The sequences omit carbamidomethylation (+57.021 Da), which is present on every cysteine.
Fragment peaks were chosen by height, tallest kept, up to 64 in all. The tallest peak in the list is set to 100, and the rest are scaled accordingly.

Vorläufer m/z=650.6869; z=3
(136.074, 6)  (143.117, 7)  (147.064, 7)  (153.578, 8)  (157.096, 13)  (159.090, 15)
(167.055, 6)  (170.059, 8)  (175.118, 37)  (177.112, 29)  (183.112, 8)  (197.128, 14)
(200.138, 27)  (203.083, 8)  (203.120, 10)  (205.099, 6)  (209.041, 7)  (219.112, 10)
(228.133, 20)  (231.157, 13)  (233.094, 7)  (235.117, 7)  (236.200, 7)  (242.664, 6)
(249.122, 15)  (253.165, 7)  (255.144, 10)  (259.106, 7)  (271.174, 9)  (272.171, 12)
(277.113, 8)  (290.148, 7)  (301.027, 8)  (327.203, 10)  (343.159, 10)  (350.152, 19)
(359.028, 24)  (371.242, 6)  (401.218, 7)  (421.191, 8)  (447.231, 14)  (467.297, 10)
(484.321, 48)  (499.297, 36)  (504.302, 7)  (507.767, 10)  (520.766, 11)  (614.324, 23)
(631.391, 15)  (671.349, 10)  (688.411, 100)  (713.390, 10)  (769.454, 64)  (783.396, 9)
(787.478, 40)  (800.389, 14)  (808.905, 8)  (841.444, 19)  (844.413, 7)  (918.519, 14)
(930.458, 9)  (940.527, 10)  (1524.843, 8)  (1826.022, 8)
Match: EFGNKIEITMVGFPVIR [0.90]
Modifications: none | Calculated monoisotopic mass: 1949.0445 Da | Precursor mass error: -2.9 ppm | Bonds covered: 6 of 16 | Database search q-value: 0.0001 | Organism: Nitrospira moscoviensis | Residues whose order the peaks leave open: E1-T9, P14-I16
Annotated peaks: 175.118 (y1), 484.321 (y4), 242.664 (y4++), 631.391 (y5), 688.411 (y6), 787.478 (y7), 918.519 (y8), 271.174 (y2-NH3), 467.297 (y4-NH3), 259.106 (b2-H2O), 671.349 (b6-H2O), 800.389 (b7-H2O), 507.767 (b9-H2O++), 249.122 (a2), 401.218 (internal VGFP), 447.231 (internal FGNK)
Likely also present: NLVGGIDAWSVQVDGAVPR (3+), giving 228.133 (b2), 272.171 (y2), 327.203 (b3), 499.297 (y5), 614.324 (y6), 713.390 (y7), 841.444 (y8)

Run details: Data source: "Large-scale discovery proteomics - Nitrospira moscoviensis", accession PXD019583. The sample was taken from Nitrospira moscoviensis. The sample: run type: fraction series; strain: M-1; genome: NZ_CP011801.1; material: cells; medium: NOB mineral salts medium with nitrite; setting: membrane bioreactor, steady state; extract: soluble protein fraction, high pH reversed-phase fractionated; fraction: high pH fraction 7. Protease used: trypsin. The instrument in this experiment was Q Exactive.